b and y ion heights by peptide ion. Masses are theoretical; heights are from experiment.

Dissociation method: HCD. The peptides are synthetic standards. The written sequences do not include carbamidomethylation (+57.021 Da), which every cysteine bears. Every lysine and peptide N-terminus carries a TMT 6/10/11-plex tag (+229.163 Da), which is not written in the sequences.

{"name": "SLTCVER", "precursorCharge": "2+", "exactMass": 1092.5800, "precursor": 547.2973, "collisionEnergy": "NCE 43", "mzs": [175.119,304.162,317.202,403.230,430.286,531.334,563.261,664.308,691.365,777.392,790.433], "intensities": [100,7,20,6,24,33,7,7,47,9,11], "label": ["y(1)","y(2)","b(1)","y(3)","b(2)","b(3)","y(4)","y(5)","b(4)","y(6)","b(5)"]}

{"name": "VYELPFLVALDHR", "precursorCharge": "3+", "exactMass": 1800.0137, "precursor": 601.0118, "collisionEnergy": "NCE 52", "mzs": [175.119,312.178,329.239,427.205,492.302,540.289,611.326,621.345,710.394,734.429,823.478,831.481,978.550], "intensities": [38,67,46,2,39,2,6,100,4,33,2,3,2], "label": ["y(1)","y(2)","b(1)","y(3)","b(2)","y(4)","y(5)","b(3)","y(6)","b(4)","y(7)","b(5)","b(6)"]}

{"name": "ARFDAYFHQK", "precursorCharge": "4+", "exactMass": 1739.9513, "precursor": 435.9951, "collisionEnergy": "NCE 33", "mzs": [229.158,252.671,301.207,302.692,321.200,360.206,376.276,394.734,395.724,413.215,455.902,476.266,477.256,504.334,511.785,550.790,569.298,619.319,641.393,719.404,790.441,953.504,1100.573], "intensities": [5,2,1,2,15,40,69,5,20,5,7,1,63,73,6,100,2,14,8,3,2,14,11], "label": ["b(2)++","y(2)++","b(1)","b(3)++","y(3)++","b(4)++","y(1)","y(4)++","b(5)++","b(8)+++","b(9)+++","y(5)++","b(6)++","y(2)","y(6)++","b(7)++","y(7)++","b(8)++","y(3)","b(4)","b(5)","b(6)","b(7)"]}

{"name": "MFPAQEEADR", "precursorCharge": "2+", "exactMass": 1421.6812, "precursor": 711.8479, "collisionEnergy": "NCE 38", "mzs": [175.119,290.146,361.211,458.212,490.226,508.279,605.332,619.268,676.369,747.327,804.428,818.364,915.417,933.470,1062.485,1248.577], "intensities": [100,6,81,4,20,68,5,6,30,4,17,8,56,10,32,13], "label": ["y(1)","y(2)","b(1)","y(8)++","y(4)","b(2)","b(3)","y(5)","b(4)","y(6)","b(5)","y(7)","y(8)","b(6)","y(9)","b(9)"]}